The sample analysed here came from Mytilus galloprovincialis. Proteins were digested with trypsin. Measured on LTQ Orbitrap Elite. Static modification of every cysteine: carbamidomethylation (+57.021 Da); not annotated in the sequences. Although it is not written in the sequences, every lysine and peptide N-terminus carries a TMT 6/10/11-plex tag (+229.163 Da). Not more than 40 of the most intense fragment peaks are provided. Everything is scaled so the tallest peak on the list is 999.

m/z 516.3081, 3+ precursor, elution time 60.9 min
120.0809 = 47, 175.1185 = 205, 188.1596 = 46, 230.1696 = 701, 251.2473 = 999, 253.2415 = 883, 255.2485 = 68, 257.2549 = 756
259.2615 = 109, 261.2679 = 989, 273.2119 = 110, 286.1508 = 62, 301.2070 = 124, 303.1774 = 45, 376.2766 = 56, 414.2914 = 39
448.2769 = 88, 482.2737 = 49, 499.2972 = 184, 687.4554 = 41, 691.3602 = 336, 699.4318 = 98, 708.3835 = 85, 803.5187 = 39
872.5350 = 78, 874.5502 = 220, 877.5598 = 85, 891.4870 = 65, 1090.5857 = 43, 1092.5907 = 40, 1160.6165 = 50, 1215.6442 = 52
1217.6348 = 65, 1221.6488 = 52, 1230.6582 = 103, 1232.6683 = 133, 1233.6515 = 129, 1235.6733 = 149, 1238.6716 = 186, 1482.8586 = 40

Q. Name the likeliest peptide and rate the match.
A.
#1 AFQDKPVQR: almost certain, 99%

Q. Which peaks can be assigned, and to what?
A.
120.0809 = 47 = imm(F), 175.1185 = 205 = y(1), 188.1596 = 46 = unknown, 230.1696 = 701 = whole tag, 251.2473 = 999 = unknown, 253.2415 = 883 = unknown, 255.2485 = 68 = unknown, 257.2549 = 756 = unknown
259.2615 = 109 = unknown, 261.2679 = 989 = unknown, 273.2119 = 110 = a(1), 286.1508 = 62 = y(2)-NH3, 301.2070 = 124 = b(1), 303.1774 = 45 = y(2), 376.2766 = 56 = unknown, 414.2914 = 39 = unknown
448.2769 = 88 = b(2), 482.2737 = 49 = y(4)-NH3, 499.2972 = 184 = y(4), 687.4554 = 41 = unknown, 691.3602 = 336 = b(4), 699.4318 = 98 = unknown, 708.3835 = 85 = unknown, 803.5187 = 39 = unknown
872.5350 = 78 = unknown, 874.5502 = 220 = unknown, 877.5598 = 85 = unknown, 891.4870 = 65 = unknown, 1090.5857 = 43 = unknown, 1092.5907 = 40 = unknown, 1160.6165 = 50 = unknown, 1215.6442 = 52 = unknown
1217.6348 = 65 = unknown, 1221.6488 = 52 = unknown, 1230.6582 = 103 = unknown, 1232.6683 = 133 = unknown, 1233.6515 = 129 = unknown, 1235.6733 = 149 = unknown, 1238.6716 = 186 = unknown, 1482.8586 = 40 = unknown

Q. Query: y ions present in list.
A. y1, y2 and y4.

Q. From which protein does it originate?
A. ODAD1 central coiled coil region domain-containing protein (MGAL_10B011298, A0A8B6CX54), residues 77 to 85.

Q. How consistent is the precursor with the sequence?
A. The calculated m/z is 516.3084, so the error is -0.5 ppm.